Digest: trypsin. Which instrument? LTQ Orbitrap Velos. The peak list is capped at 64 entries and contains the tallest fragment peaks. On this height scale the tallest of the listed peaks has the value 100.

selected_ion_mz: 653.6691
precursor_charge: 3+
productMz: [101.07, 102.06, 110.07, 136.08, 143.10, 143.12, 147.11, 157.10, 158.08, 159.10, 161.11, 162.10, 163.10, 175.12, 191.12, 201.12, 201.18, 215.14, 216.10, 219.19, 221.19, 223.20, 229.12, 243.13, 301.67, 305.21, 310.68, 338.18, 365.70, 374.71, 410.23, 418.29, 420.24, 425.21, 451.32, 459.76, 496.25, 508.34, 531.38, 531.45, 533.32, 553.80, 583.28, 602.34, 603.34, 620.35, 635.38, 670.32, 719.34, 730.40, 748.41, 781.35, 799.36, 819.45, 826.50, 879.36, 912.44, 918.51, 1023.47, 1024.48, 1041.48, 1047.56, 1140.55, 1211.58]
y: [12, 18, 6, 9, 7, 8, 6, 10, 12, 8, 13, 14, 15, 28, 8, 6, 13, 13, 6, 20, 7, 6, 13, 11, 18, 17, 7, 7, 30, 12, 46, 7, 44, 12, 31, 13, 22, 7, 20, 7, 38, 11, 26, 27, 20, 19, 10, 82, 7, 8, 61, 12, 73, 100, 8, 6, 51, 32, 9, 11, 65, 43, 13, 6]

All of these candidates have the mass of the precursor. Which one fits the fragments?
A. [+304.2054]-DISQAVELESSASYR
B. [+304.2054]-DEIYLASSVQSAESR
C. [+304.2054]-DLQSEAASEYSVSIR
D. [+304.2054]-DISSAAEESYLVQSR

A = [+304.2054]-DISQAVELESSASYR. Matched b and y ions stand at 18 for A, 2 for B, 5 for C and 5 for D.

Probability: 99%
Marked peaks: 101.07 is imm. Q | 102.06 is imm. E | 136.08 is imm. Y | 175.12 is y1+ | 201.12 is internal-IS | 215.14 is internal-EL-CO | 216.10 is internal-SQ | 229.12 is internal-VE | 243.13 is internal-EL | 305.21 is whole tag | 338.18 is y2+ | 420.24 is b1+ | 425.21 is y3+ | 496.25 is y4+ | 533.32 is b2+ | 583.28 is y5+ | 602.34 is b3-H2O+ | 620.35 is b3+ | 670.32 is y6+ | 730.40 is b4-H2O+ | 748.41 is b4+ | 781.35 is y7-H2O+ | 799.36 is y7+ | 819.45 is b5+ | 912.44 is y8+ | 918.51 is b6+ | 1023.47 is y9-H2O+ | 1024.48 is y9-H2O+ M+1 | 1041.48 is y9+ | 1047.56 is b7+ | 1140.55 is y10+ | 1211.58 is y11+